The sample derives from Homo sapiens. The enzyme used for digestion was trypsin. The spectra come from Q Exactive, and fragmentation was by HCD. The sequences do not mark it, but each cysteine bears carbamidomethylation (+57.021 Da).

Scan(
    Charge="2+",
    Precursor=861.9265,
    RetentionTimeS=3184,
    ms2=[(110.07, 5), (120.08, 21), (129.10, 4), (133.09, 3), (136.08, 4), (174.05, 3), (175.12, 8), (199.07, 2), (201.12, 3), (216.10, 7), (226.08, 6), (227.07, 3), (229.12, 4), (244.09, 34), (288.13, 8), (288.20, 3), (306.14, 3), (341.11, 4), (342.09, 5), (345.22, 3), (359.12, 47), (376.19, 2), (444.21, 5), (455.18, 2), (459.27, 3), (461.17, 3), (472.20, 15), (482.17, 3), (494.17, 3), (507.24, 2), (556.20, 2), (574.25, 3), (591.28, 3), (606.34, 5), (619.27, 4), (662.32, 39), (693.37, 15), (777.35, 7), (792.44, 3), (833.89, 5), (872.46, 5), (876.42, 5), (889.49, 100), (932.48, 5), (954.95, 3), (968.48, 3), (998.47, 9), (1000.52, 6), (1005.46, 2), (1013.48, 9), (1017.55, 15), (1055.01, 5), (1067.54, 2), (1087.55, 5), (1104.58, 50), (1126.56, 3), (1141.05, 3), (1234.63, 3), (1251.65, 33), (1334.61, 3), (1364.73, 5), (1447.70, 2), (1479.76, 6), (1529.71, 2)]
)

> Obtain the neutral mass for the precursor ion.
Multiplying (m/z − 1.00728) by 2 gives a neutral mass of 1721.838 Da.

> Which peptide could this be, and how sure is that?
NEDLFSQPVSFNGLR
Chance of being right: 99%

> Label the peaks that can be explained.
175.12	y1 +R
288.20	y2 +L
345.22	y3 +G
459.27	y4 +N
606.34	y5 +F
693.37	y6 +S
792.44	y7 +V
889.49	y8 +P
1017.55	y9 +Q
1104.58	y10 +S
1251.65	y11 +F
1364.73	y12 +L
1479.76	y13 +D
244.09	b2 +NE
359.12	b3 +D
472.20	b4 +L
619.27	b5 +F
872.46	y8-NH3
1000.52	y9-NH3
1087.55	y10-NH3
1234.63	y11-NH3
226.08	b2-H2O
227.07	b2-NH3
341.11	b3-H2O
342.09	b3-NH3
455.18	b4-NH3
216.10	a2
444.21	a4
591.28	a5
201.12	internal DL-CO
229.12	internal DL
376.19	internal DLF
120.08	imm. F

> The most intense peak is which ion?
You are looking at y8 at m/z 889.49, which corresponds to the last 8 residues (PVSFNGLR), charge 1+.

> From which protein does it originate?
Bone morphogenetic protein 10 (BMP10, O95393), residues 110 to 124.